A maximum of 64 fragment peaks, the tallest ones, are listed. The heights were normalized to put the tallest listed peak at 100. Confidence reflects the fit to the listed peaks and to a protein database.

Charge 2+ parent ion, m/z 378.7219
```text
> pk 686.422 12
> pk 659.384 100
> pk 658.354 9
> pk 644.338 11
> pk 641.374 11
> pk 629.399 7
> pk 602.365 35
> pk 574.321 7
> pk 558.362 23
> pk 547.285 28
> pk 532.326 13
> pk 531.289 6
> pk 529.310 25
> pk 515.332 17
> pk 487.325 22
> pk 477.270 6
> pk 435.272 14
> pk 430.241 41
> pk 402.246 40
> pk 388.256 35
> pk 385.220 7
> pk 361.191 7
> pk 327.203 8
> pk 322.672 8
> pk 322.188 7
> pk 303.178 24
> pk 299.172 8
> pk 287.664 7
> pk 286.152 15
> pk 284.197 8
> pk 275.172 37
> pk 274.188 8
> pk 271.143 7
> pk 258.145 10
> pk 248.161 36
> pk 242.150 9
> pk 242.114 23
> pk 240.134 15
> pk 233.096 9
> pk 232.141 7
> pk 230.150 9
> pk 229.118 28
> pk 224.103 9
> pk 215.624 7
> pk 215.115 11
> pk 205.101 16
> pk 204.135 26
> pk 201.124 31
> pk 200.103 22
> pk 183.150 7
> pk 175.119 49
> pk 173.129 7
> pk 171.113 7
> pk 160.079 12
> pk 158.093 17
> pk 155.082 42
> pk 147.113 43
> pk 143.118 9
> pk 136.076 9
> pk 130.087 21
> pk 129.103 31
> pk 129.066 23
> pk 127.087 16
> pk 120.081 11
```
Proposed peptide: PGSLVAGR - 99%
Modified residues: none; Chemical formula: C32H57N11O10; Calculated mass: 755.4290 Da; Precursor mass error: +0.3 ppm; Taxon: Moorella thermoacetica; Observed mass: 755.429 Da; Order not fixed by the main ion series: none
Peak identities:
127.087 a2
155.082 b2
158.093 y1-NH3
175.119 y1
215.115 y2-NH3
224.103 b3-H2O
232.141 y2
240.134 int. GSL-H2O
242.114 b3
258.145 int. GSL
284.197 int. LVA
286.152 y3-NH3
303.178 y3
385.220 y4-NH3
402.246 y4
515.332 y5
602.365 y6
641.374 y7-H2O
659.384 y7

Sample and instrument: Organism of origin: Moorella thermoacetica ATCC 39073. Conditions of this sample: strain: ATCC 39073. The enzyme used for digestion was trypsin. Tandem mass spectra were obtained on Orbitrap Fusion Lumos by means of HCD fragmentation.